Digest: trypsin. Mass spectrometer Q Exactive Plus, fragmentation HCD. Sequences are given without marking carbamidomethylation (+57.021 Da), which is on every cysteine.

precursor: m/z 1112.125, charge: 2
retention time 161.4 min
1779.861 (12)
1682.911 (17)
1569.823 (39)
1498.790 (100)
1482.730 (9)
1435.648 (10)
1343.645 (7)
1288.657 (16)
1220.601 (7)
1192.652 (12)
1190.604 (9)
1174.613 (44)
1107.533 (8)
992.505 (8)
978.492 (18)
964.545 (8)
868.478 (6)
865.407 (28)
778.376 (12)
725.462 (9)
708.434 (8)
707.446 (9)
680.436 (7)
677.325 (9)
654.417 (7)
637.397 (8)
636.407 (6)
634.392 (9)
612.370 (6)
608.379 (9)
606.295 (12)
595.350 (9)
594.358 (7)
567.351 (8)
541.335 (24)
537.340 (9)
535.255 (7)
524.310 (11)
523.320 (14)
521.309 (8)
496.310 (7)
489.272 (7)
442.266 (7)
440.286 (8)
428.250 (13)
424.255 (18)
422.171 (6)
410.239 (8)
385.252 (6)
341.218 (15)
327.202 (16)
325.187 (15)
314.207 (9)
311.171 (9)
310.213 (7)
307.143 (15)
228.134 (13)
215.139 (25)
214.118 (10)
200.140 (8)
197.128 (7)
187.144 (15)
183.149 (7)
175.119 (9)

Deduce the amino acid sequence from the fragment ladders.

The uncharged mass of the precursor at m/z 1112.125 (2+) is 2222.235 Da.

Series: y; read from: C-terminus; start: water plus a proton (19.018):
y2 307.143: +288.125 = a gap that may be C(+57.02) + K (this step gives no order)
y3 422.171: +115.028 = D
y4 535.255: +113.084 = L/I
y5 606.295: +71.040 = A
y6 677.325: +71.030 = A
y7 778.376: +101.051 = T
y8 865.407: +87.031 = S
y9 978.492: +113.085 = L/I
y11 1174.613: +196.121 = a gap that may be P + V (this step gives no order)
y12 1288.657: +114.044 = N
y14 1498.790: +210.133 = a gap that may be L/I + P (this step gives no order)
y15 1569.823: +71.033 = A
y16 1682.911: +113.088 = L/I
From: last y ion; to: whole peptide (MH+); difference: 540.33 = an open gap

b series, reading in from the N-terminus, initial value a proton (1.007):
b2 215.139: +214.132 = a gap that may be L/I + T (this step gives no order)
b3 314.207: +99.068 = V
b4 428.250: +114.043 = N
b5 541.335: +113.085 = L/I
b6 654.417: +113.082 = L/I
b7 725.462: +71.045 = A

So far the sequence reads [214.132 Da]VNLLA[210.133 Da]N[196.121 Da]LSTAALD[288.125 Da], with masses in place of the unread parts. L = Leu or Ile.

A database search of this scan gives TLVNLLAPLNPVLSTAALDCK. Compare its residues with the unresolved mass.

- TL: calculated 214.132, observed 214.132
- PL: calculated 210.137, observed 210.133
- PV: calculated 196.121, observed 196.121
- C[Carbamidomethyl]K: calculated 288.126, observed 288.125
Peptide mass: 2222.234 Da (calculated).

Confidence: 0.99
Fragment assignments: 187.144 = a2, 197.128 = b2-H2O, 200.140 = int NL-CO, 214.118 = int VN, 215.139 = b2, 228.134 = int NL, 307.143 = y2, 310.213 = int PVL, 311.171 = int NPV, 314.207 = b3, 325.187 = int PLN, 327.202 = int LVN, 341.218 = int NLL, 410.239 = b4-H2O, 422.171 = y3, 424.255 = int LNPV, 428.250 = b4, 440.286 = int LVNL, 521.309 = int PLNPV, 523.320 = b5-H2O, 524.310 = b5-NH3, 535.255 = y4, 541.335 = b5, 606.295 = y5, 634.392 = int PLNPVL, 636.407 = b6-H2O, 637.397 = b6-NH3, 654.417 = b6, 677.325 = y6, 707.446 = b7-H2O, 708.434 = b7-NH3, 725.462 = b7, 778.376 = y7, 865.407 = y8, 978.492 = y9, 1174.613 = y11, 1288.657 = y12, 1498.790 = y14, 1569.823 = y15, 1682.911 = y16